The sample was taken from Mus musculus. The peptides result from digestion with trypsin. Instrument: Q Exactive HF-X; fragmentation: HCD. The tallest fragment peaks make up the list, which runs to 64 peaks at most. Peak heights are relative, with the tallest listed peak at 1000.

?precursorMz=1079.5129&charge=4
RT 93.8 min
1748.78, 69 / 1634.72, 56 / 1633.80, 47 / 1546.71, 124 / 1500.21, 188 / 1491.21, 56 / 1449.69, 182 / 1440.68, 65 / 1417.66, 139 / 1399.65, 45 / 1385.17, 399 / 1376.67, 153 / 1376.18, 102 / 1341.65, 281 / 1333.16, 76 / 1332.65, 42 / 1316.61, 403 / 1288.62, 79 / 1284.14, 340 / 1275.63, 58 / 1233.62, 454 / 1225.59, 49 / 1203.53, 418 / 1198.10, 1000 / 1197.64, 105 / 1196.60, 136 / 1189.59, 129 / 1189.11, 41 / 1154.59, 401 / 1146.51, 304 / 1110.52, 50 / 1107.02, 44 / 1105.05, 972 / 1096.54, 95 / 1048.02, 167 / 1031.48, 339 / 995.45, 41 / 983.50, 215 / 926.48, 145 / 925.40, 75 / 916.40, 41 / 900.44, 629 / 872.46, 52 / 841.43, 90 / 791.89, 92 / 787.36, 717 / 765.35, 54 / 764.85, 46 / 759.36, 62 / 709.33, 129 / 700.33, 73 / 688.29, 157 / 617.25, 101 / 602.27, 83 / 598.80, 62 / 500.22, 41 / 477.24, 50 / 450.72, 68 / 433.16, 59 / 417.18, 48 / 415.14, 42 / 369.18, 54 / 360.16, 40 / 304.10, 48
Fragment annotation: 304.10 (internal MDG), 360.16 (internal LMD), 417.18 (internal LMDG), 433.16 (internal TESD), 450.72 (b8²⁺), 477.24 (y4), 598.80 (y10²⁺), 602.27 (b11²⁺), 617.25 (b5), 688.29 (b6), 700.33 (b13-H2O²⁺), 709.33 (b13²⁺), 759.36 (a7), 764.85 (b14-H2O²⁺), 765.35 (b14-H2O²⁺ M+1), 787.36 (b7), 791.89 (y14²⁺), 841.43 (y15²⁺), 900.44 (b8), 916.40 (b17-H2O²⁺), 925.40 (b17²⁺), 926.48 (y17²⁺), 983.50 (y18²⁺), 1031.48 (b9), 1048.02 (y19²⁺), 1096.54 (y20-NH3²⁺), 1105.05 (y20²⁺), 1146.51 (b10), 1154.59 (y21²⁺), 1189.59 (y22-NH3²⁺), 1196.60 (y10), 1198.10 (y22²⁺), 1203.53 (b11), 1233.62 (y23²⁺), 1275.63 (y24-NH3²⁺), 1284.14 (y24²⁺), 1288.62 (a12), 1316.61 (b12), 1332.65 (y25-H2O²⁺), 1333.16 (y25-H2O²⁺ M+1), 1341.65 (y25²⁺), 1376.67 (y26-NH3²⁺), 1385.17 (y26²⁺), 1399.65 (b13-H2O), 1417.66 (b13), 1440.68 (y27-H2O²⁺), 1449.69 (y27²⁺), 1491.21 (y28-H2O²⁺), 1500.21 (y28²⁺), 1546.71 (b14), 1748.78 (b16)
Matches: {"RTDEDAVLMDGLTESDTASVNENGLVTVADYISRAESQSR": "99%"}
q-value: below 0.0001; Protein's organism: Mus musculus; Residues the ladder does not order: R1-D5, G24-L25, T27-D30, Y31-E36, S37-R40